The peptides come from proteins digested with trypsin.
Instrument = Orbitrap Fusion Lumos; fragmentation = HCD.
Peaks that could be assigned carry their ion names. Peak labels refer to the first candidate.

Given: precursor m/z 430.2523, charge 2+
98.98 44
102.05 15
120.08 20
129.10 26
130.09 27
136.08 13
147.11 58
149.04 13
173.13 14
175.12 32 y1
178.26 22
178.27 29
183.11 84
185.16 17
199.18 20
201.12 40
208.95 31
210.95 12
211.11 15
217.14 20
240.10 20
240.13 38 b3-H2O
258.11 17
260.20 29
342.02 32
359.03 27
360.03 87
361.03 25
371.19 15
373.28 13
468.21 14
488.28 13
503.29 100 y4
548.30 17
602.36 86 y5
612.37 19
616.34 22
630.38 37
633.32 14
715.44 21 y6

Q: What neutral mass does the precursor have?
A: Multiplying (m/z − 1.00728) by 2 gives a neutral mass of 858.490 Da.

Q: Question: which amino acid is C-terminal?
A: Arginine [R].

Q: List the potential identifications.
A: GSLVNTLR
Chance of being right: 99%

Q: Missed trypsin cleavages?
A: No site was missed.

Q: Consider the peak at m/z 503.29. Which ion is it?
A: For m/z 503.29, the assignment is y4: the last 4 residues (NTLR), charge 1+.

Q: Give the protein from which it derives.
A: Long-chain-fatty-acid--CoA ligase ACSBG1 (ACSBG1, A0A8I5R9E9, Papio anubis), residues 393 to 400.